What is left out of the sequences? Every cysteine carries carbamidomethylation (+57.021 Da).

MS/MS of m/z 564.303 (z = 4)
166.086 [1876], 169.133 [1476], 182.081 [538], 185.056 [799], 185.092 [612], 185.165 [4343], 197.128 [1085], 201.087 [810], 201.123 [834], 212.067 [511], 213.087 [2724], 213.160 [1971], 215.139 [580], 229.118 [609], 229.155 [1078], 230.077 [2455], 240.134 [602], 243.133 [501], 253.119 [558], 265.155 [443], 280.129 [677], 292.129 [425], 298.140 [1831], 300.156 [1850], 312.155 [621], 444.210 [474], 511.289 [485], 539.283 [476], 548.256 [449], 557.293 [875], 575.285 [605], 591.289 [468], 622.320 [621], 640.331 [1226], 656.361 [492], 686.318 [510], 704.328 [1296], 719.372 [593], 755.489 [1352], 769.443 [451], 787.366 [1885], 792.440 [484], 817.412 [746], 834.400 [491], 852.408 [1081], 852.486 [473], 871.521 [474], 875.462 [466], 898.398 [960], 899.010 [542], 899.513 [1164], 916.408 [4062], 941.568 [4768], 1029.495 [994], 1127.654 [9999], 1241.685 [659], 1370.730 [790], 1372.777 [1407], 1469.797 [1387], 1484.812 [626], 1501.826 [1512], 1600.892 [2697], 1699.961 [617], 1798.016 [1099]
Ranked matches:
* DNIDPVVEGVEKQESKKQVL: 90%
Mods: none
Chemical formula: C97H164N26O35
Explained intensity: 17%
Bond coverage: 6 of 19
Source protein: F-ATPase gamma subunit (CELE_Y69A2AR.18, Q95XJ0)
Residues: 78-97
Species: Caenorhabditis elegans
Neutral mass: 2253.183 Da
Assigned peaks: 212.067: b(2)-H2O | 213.160: y(2)-H2O | 230.077: b(2) | 792.440: y(14)-NH3^2+ | 899.010: y(16)^2+ | 899.513: y(16)^2+ isotope | 1372.777: y(12) | 1501.826: y(13) | 1600.892: y(14) | 1699.961: y(15)

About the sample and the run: In terms of species, the sample is from Caenorhabditis elegans. Sample conditions: strain: syp-4::ha(ie29); gfp::cosa-1(meIs8); genotype: HA-tagged SYP-4, GFP-tagged COSA-1; material: meiotic nuclei from germline; time: young adult (48 hours after L1); medium: peptone-enriched nematode growth medium with E. coli OP50; treatment: bait: anti-HA antibody (SYP-4::HA); extract: anti-HA immunoprecipitation, in-gel digestion. Enzyme used for proteolysis: chymotrypsin.